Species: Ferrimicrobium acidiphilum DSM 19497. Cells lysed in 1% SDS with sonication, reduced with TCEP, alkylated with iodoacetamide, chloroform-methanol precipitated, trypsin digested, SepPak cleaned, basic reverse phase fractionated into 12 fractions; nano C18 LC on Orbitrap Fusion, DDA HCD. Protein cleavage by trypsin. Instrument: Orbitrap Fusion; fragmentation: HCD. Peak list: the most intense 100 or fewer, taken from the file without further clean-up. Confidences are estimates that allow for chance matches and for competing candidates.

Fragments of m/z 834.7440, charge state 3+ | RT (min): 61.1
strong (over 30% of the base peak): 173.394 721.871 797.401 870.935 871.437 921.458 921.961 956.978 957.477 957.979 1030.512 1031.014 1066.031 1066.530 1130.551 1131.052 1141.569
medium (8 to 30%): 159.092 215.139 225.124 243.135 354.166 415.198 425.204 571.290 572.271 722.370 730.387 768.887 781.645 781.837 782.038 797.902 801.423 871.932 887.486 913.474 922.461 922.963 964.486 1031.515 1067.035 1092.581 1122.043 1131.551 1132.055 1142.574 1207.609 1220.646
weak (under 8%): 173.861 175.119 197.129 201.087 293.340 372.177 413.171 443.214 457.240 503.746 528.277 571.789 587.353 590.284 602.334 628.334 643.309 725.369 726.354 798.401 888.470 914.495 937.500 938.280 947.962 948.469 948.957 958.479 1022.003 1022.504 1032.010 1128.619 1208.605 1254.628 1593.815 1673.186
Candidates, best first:
1) ELEAFATFGSELDKYAQAQLDR, probability 99%
Mods: none
Mass error: +1.1 ppm
Matched intensity: 72%
Cleavages seen: 16 of 21
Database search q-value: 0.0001
Source protein: ATP synthase subunit alpha (atpA, A0A0D8FX63)
Location: 395-416
Protein's organism: Ferrimicrobium acidiphilum
Order taken from the database: E1-L2, E11-L12, A18-D21
Peaks accounted for: 175.119 y1+, 602.334 y5+, 730.387 y6+, 801.423 y7+, 964.486 y8+, 1092.581 y9+, 1207.609 y10+, 725.369 y12++, 768.887 y13++, 797.401 y14++, 870.935 y15++, 921.458 y16++, 956.978 y17++, 1030.512 y18++, 1066.031 y19++, 1130.551 y20++, 243.135 b2+, 372.177 b3+, 443.214 b4+, 590.284 b5+, 947.962 y17-H2O++, 1022.003 y18-NH3++, 1122.043 y20-NH3++, 225.124 b2-H2O+, 354.166 b3-H2O+, 425.204 b4-H2O+, 572.271 b5-H2O+, 643.309 b6-H2O+, 215.139 a2+, 201.087 internal EA, 797.902 y14++ M+1, 798.401 y14++ M+2, 871.437 y15++ M+1, 871.932 y15++ M+2, 921.961 y16++ M+1, 922.461 y16++ M+2, 922.963 y16++ M+3, 948.469 y17-H2O++ M+1, 957.477 y17++ M+1, 957.979 y17++ M+2, 958.479 y17++ M+3, 1022.504 y18-NH3++ M+1, 1031.014 y18++ M+1, 1031.515 y18++ M+2, 1032.010 y18++ M+3, 1066.530 y19++ M+1, 1067.035 y19++ M+2, 1131.052 y20++ M+1, 1131.551 y20++ M+2, 1132.055 y20++ M+3, 1208.605 y10+ M+1